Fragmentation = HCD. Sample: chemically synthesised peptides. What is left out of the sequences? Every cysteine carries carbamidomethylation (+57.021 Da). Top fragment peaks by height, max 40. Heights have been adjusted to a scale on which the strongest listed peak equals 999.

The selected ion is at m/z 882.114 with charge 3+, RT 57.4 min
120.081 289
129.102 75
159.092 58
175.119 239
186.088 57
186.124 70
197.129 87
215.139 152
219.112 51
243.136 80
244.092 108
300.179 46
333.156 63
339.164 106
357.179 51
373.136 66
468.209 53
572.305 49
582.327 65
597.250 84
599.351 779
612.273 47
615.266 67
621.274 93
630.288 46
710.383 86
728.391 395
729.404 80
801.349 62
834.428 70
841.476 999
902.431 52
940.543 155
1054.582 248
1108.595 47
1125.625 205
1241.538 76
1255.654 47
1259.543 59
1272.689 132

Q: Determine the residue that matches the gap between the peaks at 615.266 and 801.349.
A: The spacing comes out at 186.083. That corresponds to tryptophan (W), residue mass 186.079.

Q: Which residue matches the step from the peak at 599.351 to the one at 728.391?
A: The gap amounts to 129.040; the matching residue is glutamate (E) at residue mass 129.043.

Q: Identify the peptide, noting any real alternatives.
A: {"ELNEEWKENSLFANVLEPVLDR": "99%"}

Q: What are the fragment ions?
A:
y7 841.48
y5 599.35
y6 728.39
imm. F 120.08
y9 1054.58
y1 175.12
y10 1125.63
y8 940.54
a2 215.14
y11 1272.69
int(NE) 244.09
b3-H2O 339.16
b10-H2O++ 621.27
int(PV) 197.13
y6-H2O 710.38
b5-H2O 597.25
b2 243.14
b10-H2O 1241.54
b5 615.27
int(NEE) 373.14
y5-NH3 582.33
int(FAN) 333.16
b6 801.35
b10 1259.54
imm. W 159.09
int(AN) 186.09
b4-H2O 468.21
b15++ 902.43
int(FA) 219.11
b3 357.18
y11-NH3 1255.65
y10-NH3 1108.60
b10++ 630.29
y5++ 300.18

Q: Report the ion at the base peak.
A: The identity of the m/z 841.476 peak is y7: the last 7 residues (LEPVLDR), charge 1+.